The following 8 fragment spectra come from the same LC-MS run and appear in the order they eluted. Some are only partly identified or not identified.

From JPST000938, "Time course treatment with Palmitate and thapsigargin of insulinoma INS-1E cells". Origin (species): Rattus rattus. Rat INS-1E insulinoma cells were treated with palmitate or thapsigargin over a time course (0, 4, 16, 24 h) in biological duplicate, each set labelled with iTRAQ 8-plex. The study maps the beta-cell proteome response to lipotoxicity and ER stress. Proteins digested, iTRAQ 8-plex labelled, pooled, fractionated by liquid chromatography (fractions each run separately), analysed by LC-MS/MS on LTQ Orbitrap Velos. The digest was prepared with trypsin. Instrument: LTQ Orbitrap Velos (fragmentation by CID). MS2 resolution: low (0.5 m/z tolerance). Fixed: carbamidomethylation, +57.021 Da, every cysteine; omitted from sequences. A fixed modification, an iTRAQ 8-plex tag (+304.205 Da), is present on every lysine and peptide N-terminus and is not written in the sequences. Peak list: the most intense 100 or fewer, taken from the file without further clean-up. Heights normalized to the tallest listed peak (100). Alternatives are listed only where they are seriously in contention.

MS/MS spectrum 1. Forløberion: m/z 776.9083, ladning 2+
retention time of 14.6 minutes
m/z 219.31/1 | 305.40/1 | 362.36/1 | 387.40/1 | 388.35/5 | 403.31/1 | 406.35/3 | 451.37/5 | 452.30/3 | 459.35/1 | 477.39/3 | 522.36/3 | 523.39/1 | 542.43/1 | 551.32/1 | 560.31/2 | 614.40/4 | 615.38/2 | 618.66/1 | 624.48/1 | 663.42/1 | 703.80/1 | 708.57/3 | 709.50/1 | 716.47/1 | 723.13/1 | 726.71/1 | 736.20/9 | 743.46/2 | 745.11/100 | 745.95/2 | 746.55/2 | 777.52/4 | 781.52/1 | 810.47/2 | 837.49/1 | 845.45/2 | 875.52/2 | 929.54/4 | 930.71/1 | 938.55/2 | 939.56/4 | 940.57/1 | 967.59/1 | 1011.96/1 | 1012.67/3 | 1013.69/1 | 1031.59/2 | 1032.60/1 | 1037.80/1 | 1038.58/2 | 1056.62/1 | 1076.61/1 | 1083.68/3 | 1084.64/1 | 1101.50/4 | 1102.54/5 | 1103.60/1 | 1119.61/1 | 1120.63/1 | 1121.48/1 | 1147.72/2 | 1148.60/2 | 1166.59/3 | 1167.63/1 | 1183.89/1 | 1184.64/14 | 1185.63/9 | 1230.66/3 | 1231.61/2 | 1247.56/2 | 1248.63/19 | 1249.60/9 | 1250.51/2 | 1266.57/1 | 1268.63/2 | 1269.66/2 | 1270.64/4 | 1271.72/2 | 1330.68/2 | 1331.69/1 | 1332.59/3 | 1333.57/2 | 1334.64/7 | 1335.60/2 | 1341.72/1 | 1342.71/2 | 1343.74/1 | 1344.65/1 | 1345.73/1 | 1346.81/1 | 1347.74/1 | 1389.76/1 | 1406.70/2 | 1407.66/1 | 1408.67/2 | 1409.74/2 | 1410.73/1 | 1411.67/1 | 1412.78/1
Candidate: TAM[+15.9949]GEEYK, probability 0.90
Mods: oxidation on M3; Explained intensity: 12%; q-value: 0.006
Fragment matches: 1102.54 [b7], 451.37 [y1], 929.54 [y5], 614.40 [y2], 939.56 [b6], 477.39 [b2], 406.35 [b1], 1147.72 [y7], 743.46 [y3], 615.38 [y2 iso1], 1148.60 [y7 iso1], 930.71 [y5 iso1], 1103.60 [b7 iso1], 940.57 [b6 iso1]

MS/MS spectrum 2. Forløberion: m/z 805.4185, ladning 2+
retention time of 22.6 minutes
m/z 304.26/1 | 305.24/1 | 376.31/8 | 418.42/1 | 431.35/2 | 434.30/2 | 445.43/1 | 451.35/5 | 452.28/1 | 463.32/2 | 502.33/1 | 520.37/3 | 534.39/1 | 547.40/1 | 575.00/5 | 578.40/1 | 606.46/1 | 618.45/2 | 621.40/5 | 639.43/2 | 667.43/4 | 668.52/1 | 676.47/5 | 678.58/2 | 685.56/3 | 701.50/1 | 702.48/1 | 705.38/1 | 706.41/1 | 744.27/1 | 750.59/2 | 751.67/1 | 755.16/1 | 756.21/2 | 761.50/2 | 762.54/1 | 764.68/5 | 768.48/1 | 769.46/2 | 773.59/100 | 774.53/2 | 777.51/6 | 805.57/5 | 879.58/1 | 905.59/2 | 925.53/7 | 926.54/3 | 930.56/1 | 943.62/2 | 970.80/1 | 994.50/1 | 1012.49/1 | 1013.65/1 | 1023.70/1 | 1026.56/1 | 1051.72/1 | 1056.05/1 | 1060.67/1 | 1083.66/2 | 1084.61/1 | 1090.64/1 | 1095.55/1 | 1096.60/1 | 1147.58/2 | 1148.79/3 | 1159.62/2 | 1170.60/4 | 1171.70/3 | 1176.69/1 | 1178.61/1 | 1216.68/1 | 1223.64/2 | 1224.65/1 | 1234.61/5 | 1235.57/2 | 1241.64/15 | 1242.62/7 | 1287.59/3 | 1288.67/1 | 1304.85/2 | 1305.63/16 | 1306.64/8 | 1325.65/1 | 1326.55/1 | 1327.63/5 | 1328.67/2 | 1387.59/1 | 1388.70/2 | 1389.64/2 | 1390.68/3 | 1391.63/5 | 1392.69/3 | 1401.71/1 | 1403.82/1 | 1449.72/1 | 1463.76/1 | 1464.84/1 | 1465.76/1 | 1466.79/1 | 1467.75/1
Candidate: ASGFEESM[+15.9949]K, probability 0.90
Mods: oxidation on M8; Explained intensity: 10%; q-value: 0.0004
Fragment matches: 376.31 [b1], 1234.61 [y8], 451.35 [y1], 685.56 [y3], 520.37 [b3], 1147.58 [y7], 639.43 [a4], 434.30 [y1-17], 1235.57 [y8 iso1], 943.62 [y5], 452.28 [y1 iso1]

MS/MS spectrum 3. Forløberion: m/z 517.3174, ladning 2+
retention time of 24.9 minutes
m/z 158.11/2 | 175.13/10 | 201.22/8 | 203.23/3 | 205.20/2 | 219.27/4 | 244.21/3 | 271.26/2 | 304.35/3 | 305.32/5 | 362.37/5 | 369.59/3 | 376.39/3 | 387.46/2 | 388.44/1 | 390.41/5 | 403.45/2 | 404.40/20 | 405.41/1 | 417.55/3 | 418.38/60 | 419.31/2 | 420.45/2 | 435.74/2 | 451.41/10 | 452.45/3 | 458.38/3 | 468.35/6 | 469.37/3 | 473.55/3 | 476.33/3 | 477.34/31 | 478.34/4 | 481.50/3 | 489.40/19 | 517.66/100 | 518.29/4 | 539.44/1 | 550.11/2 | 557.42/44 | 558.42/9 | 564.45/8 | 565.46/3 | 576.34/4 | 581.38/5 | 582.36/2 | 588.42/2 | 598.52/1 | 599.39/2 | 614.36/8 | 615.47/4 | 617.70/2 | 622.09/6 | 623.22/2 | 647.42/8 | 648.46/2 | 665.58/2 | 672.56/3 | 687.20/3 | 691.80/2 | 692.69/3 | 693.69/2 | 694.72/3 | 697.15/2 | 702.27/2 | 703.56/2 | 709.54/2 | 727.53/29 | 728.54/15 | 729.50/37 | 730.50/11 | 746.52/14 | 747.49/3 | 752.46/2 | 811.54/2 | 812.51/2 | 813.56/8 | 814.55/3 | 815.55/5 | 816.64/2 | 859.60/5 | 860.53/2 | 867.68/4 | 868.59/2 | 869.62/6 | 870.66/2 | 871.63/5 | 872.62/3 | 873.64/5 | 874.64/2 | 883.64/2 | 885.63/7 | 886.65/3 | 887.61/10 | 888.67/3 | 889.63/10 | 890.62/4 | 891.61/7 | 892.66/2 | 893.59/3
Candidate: GDVAVIR, probability 0.99
Mods: only the fixed ones; Explained intensity: 20%; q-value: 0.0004
Fragment matches: 557.42 [y5], 477.34 [b2], 746.52 [b5], 175.13 [y1], 647.42 [b4], 362.37 [b1], 859.60 [b6], 478.34 [b2 iso1], 576.34 [b3], 458.38 [y4], 747.49 [b5 iso1], 271.26 [y2-17], 158.11 [y1-17], 860.53 [b6 iso1], 648.46 [b4 iso1]

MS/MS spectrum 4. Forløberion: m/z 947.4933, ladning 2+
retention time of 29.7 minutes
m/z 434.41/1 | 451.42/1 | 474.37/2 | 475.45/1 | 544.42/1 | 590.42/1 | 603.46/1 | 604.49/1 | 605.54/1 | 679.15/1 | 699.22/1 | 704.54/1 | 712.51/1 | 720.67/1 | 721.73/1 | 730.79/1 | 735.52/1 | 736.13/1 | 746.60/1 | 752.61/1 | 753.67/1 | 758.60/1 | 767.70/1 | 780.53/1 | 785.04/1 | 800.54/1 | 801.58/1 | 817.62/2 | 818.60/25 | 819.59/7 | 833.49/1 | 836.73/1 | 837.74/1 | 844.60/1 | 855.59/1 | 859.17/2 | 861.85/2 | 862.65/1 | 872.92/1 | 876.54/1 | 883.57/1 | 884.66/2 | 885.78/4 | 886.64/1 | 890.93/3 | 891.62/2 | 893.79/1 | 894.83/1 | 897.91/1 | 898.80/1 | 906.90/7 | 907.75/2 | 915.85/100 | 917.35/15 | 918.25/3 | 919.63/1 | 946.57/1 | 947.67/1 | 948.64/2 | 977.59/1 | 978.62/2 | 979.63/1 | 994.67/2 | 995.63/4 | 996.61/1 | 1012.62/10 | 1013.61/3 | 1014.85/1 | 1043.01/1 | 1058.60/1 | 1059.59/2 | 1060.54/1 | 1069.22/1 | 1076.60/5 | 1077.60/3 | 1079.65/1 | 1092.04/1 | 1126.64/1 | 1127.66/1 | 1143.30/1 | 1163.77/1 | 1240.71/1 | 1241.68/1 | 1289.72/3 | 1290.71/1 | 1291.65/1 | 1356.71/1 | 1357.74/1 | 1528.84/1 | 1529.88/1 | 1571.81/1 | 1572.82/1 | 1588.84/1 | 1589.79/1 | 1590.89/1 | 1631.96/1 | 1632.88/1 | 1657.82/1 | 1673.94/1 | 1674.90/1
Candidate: ERLDQPM[+15.9949]TEIVSR, probability 0.60; other, probability 0.40
Fragment matches: 818.60 [b4], 819.59 [b4 iso1], 1076.60 [y9], 1077.60 [y9 iso1], 1059.59 [y9-17], 1060.54 [y9-17 iso1]

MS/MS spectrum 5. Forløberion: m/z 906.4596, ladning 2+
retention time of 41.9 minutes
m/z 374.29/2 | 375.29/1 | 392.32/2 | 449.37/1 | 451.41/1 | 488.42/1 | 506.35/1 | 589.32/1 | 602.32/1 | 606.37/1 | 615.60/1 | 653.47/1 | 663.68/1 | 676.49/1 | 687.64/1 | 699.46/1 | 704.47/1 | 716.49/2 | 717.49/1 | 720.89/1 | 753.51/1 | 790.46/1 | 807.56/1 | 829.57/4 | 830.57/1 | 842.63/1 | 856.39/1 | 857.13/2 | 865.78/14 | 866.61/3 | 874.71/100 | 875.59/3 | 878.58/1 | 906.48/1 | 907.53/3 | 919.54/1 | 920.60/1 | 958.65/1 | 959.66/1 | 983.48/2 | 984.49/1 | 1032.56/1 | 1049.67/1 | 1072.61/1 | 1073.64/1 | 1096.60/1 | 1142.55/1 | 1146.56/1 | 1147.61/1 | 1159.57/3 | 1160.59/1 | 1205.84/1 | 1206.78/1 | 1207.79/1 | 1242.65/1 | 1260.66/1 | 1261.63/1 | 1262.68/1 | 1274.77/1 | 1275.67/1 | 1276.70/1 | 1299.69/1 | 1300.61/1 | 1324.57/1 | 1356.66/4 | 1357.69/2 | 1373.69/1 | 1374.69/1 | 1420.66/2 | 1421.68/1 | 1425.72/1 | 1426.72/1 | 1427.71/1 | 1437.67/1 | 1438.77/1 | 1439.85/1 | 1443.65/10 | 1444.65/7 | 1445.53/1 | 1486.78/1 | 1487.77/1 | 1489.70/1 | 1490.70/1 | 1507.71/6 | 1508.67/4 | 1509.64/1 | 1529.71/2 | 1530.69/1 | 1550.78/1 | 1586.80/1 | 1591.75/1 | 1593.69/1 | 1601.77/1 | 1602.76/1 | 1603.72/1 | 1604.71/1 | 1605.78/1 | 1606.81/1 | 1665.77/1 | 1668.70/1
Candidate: SGGM[+15.9949]SNELNNIISR, probability 0.90
Mods: oxidation on M4; Explained intensity: 5%; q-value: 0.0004
Fragment matches: 829.57 [y7], 1159.57 [y10], 716.49 [y6], 830.57 [y7 iso1], 1160.59 [y10 iso1], 717.49 [y6 iso1]

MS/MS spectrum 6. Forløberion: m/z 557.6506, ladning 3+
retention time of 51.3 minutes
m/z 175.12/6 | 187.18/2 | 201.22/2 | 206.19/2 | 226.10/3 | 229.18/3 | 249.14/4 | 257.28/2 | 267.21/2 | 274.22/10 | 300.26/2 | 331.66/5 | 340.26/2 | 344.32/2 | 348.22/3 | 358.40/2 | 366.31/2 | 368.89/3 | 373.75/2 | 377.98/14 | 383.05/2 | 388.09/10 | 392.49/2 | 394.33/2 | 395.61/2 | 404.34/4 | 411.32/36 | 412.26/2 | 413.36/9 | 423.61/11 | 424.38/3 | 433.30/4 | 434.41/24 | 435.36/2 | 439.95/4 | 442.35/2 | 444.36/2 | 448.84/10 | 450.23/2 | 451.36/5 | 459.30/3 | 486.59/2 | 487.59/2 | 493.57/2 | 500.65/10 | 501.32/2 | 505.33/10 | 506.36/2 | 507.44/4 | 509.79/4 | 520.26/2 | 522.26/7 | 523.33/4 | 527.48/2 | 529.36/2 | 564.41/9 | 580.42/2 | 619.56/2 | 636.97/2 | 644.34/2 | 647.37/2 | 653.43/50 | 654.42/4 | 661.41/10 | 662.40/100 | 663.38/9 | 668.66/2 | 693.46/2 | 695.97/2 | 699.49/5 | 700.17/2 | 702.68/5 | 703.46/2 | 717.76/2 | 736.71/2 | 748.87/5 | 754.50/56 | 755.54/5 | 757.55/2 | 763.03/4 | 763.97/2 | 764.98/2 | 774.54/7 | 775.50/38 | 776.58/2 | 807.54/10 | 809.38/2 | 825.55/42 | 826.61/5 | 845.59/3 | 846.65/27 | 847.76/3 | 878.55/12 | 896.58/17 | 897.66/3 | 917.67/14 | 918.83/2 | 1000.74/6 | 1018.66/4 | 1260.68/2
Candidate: EIDIAATLEHVR, probability 0.99
Mods: only the fixed ones; Explained intensity: 73%; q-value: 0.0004
Fragment matches: 662.40 [b3], 754.50 [y6], 653.43 [y5], 825.55 [y7], 775.50 [b4], 411.32 [y3], 846.65 [b5], 434.41 [b1], 896.58 [y8], 377.98 [y6^2], 917.67 [b6], 878.55 [y8-18], 807.54 [y7-18], 274.22 [y2], 505.33 [y9^2], 448.84 [y8^2], 663.38 [b3 iso1], 413.36 [y7^2 or y11^3], 522.26 [y4-18], 175.12 [y1], 826.61 [y7 iso1], 755.54 [y6 iso1], 699.49 [b10^2], 654.42 [y5 iso1], 1018.66 [b7], 404.34 [y7-18^2], 847.76 [b5 iso1], 459.30 [b6^2], 897.66 [y8 iso1], 412.26 [y3 iso1], 1260.68 [b9], 918.83 [b6 iso1], 394.33 [y3-17], 435.36 [b1 iso1], 644.34 [b3-18], 776.58 [b4 iso1]

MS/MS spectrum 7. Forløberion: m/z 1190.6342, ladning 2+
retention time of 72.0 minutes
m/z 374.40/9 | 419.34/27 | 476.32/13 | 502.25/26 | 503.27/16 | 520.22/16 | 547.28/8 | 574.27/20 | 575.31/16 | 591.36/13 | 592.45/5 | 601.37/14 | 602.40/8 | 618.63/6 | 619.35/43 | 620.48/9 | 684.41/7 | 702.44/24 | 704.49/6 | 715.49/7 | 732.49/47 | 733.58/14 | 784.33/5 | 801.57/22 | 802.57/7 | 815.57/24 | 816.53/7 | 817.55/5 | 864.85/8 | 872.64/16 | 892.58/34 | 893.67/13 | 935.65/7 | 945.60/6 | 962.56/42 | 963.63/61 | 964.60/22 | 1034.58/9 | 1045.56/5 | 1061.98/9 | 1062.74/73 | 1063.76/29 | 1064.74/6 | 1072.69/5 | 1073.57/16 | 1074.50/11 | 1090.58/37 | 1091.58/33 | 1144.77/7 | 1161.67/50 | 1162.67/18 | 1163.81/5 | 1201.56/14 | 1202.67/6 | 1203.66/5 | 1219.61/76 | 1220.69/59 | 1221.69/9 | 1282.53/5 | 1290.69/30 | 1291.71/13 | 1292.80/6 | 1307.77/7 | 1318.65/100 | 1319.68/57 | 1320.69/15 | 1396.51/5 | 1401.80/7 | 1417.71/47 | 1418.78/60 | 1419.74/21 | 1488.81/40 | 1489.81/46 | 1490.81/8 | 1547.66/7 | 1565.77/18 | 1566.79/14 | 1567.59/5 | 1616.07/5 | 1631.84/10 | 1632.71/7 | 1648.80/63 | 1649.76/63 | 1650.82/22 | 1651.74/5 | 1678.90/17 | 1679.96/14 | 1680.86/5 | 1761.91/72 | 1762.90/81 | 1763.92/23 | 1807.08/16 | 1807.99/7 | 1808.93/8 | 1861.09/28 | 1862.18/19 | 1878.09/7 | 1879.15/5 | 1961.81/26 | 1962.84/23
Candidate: NTVLCAVVEQFLQAEQAR, probability 0.99
Mods: only the fixed ones; Explained intensity: 83%; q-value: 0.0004
Fragment matches: 1318.65 [y11], 1762.90 [y15 iso1], 1219.61 [y10], 1062.74 [b7], 1761.91 [y15], 1648.80 [y14], 1649.76 [y14 iso1], 963.63 [b6], 1418.78 [b10], 1220.69 [y10 iso1], 1319.68 [y11 iso1], 1161.67 [b8], 732.49 [b4], 1417.71 [y12], 1489.81 [y13 iso1], 619.35 [b3], 962.56 [y8], 1488.81 [y13], 1090.58 [y9], 892.58 [b5], 1290.69 [b9], 1063.76 [b7 iso1], 1861.09 [y16 or b14-17], 419.34 [b1], 502.25 [b2-18], 815.57 [y7], 702.44 [y6], 964.60 [b6 iso1], 1419.74 [b10 iso1], 574.27 [y5], 1565.77 [b11], 1162.67 [b8 iso1], 1678.90 [b12], 503.27 [y4 or b2-17], 1807.08 [b13], 872.64 [y15-18^2], 520.22 [b2], 1073.57 [y9-17], 1566.79 [b11 iso1], 1201.56 [y10-18], 1679.96 [b12 iso1], 601.37 [b3-18], 733.58 [b4 iso1], 893.67 [b5 iso1], 591.36 [a3], 1291.71 [b9 iso1], 1074.50 [y9-17 iso1], 1631.84 [y14-17], 374.40 [y3], 1034.58 [a7], 620.48 [b3 iso1], 1632.71 [y14-17 iso1], 684.41 [y6-18], 1144.77 [b8-17], 1878.09 [b14], 816.53 [y7 iso1], 715.49 [b4-17], 1807.99 [b13 iso1], 1401.80 [b10-17], 935.65 [a6], 945.60 [b6-18], 704.49 [a4], 1879.15 [b14 iso1], 1072.69 [y9-18], 1045.56 [b7-17]

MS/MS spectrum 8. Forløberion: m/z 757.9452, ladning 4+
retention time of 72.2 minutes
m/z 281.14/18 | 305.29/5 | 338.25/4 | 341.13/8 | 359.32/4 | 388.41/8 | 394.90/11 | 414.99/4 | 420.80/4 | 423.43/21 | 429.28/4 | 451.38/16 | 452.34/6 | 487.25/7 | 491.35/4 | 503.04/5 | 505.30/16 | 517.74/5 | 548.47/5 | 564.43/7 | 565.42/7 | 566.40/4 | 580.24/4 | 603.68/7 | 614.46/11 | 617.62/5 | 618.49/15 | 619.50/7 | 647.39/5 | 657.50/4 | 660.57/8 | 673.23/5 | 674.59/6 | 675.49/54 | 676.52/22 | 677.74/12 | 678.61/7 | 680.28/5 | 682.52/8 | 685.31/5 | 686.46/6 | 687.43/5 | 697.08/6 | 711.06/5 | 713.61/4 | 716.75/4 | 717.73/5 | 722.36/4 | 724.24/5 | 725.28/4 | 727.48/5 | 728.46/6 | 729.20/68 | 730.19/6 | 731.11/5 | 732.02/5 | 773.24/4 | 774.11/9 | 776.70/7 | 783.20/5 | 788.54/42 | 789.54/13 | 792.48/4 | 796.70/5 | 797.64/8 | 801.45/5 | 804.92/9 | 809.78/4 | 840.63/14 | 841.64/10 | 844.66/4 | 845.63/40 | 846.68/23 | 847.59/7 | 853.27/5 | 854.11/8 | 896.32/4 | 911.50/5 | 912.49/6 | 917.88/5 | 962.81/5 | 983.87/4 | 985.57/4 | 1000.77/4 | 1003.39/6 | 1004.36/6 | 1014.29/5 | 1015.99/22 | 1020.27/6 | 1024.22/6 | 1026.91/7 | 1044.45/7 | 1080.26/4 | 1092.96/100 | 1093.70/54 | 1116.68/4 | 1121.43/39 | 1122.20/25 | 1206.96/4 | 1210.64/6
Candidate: TVLGIGPGPVELIDEVTGHLKLY, probability 0.99
Mods: only the fixed ones; Explained intensity: 48%; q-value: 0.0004
Fragment matches: 1092.96 [y17^2], 729.20 [y17^3], 675.49 [b4], 788.54 [b5], 845.63 [b6], 1121.43 [y18^2], 846.68 [b6 iso1], 676.52 [b4 iso1], 1015.99 [y15^2], 423.43 [b6^2], 505.30 [b2], 618.49 [b3], 840.63 [y4], 789.54 [b5 iso1], 394.90 [b5^2], 619.50 [b3 iso1], 727.48 [y3], 657.50 [b4-18]